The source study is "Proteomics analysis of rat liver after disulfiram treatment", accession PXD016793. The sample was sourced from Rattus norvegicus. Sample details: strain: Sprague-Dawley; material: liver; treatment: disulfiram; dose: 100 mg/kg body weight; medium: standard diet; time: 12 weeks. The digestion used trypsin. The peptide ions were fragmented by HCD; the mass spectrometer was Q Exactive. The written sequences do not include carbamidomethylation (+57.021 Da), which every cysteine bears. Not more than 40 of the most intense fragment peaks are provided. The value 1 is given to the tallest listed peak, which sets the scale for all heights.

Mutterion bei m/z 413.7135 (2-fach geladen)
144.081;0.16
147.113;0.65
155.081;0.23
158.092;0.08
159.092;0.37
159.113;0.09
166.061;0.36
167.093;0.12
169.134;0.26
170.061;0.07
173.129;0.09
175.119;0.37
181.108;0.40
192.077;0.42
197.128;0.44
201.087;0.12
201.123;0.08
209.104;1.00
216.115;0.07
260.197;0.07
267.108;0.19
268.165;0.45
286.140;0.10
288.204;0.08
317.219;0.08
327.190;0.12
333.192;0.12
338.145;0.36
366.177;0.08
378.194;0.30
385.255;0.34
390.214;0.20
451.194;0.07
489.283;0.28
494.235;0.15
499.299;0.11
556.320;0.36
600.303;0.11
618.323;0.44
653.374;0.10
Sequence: AHEVGWK
Conf.: confident
Mods: none | Formula: C38H55N11O10 | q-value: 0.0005 | Observed mass: 825.412 Da | Peptide ends: one end was not made by the enzyme
Fragment ions:
144.081;0.16 unknown
147.113;0.65 y1
155.081;0.23 unknown
158.092;0.08 unknown
159.092;0.37 Imm-W
159.113;0.09 unknown
166.061;0.36 unknown
167.093;0.12 unknown
169.134;0.26 unknown
170.061;0.07 unknown
173.129;0.09 unknown
175.119;0.37 unknown
181.108;0.40 a2
192.077;0.42 unknown
197.128;0.44 unknown
201.087;0.12 unknown
201.123;0.08 unknown
209.104;1.00 b2
216.115;0.07 unknown
260.197;0.07 unknown
267.108;0.19 int. HE
268.165;0.45 unknown
286.140;0.10 int. EVG
288.204;0.08 unknown
317.219;0.08 unknown
327.190;0.12 unknown
333.192;0.12 y2
338.145;0.36 b3
366.177;0.08 int. HEV
378.194;0.30 y6(2+)
385.255;0.34 unknown
390.214;0.20 y3
451.194;0.07 unknown
489.283;0.28 y4
494.235;0.15 b5
499.299;0.11 unknown
556.320;0.36 unknown
600.303;0.11 unknown
618.323;0.44 y5
653.374;0.10 unknown